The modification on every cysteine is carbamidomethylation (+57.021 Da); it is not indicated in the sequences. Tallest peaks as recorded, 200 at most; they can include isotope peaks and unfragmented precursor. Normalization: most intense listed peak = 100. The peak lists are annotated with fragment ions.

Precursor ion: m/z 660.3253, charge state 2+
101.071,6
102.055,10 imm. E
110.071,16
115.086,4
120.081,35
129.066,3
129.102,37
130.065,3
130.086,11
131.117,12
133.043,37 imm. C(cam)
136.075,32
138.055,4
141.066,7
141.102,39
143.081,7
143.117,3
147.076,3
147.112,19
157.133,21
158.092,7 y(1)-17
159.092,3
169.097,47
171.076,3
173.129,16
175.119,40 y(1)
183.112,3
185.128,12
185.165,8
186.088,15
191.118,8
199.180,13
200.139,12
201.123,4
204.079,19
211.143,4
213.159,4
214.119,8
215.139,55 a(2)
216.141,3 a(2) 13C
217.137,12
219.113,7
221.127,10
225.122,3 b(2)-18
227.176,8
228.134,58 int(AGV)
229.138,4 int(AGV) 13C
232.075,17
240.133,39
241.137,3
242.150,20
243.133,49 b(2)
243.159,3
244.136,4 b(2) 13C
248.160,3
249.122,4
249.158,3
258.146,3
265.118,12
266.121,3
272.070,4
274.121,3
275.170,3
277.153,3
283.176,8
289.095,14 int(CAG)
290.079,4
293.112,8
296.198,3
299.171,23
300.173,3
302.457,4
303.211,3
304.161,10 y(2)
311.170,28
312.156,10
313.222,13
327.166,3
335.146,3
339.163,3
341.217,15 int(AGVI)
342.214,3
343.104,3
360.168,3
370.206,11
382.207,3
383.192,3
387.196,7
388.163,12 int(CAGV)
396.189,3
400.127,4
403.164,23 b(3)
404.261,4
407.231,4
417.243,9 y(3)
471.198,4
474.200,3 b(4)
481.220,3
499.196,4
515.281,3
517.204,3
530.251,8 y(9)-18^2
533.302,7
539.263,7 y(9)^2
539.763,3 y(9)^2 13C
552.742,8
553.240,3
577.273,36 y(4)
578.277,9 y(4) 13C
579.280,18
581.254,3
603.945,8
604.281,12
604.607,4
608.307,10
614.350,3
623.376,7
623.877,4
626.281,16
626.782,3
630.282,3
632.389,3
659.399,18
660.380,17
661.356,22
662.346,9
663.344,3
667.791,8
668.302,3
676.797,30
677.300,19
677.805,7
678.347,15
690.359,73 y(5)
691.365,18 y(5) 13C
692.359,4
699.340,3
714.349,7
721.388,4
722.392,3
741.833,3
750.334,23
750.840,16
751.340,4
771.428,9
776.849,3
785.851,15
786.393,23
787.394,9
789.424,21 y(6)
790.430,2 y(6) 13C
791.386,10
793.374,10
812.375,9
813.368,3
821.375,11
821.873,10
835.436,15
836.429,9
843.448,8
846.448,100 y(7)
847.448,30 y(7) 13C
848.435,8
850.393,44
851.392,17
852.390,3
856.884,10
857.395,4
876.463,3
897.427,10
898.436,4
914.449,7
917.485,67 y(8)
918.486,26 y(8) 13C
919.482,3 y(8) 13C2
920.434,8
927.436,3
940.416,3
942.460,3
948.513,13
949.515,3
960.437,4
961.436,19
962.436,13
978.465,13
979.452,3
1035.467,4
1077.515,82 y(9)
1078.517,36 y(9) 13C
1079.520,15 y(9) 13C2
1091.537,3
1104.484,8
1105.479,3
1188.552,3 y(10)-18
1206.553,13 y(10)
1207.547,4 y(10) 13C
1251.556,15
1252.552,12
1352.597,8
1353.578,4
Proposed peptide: IECAGVICLER
Match probability: 0.99
Bond coverage: 10 of 10 | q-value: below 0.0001 | Order taken from the database: none

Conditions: Sample origin: Nasonia vitripennis. Proteomic profiling of heads, legs and testes of Nasonia vitripennis males across four successive pupal stages (white, red-eyed white, bicolor, black nymph), with a focus on testis differentiation. Each tissue and stage was sampled as three independent pools of 64 wasps. For digestion, trypsin was used. The instrument was Q Exactive HF.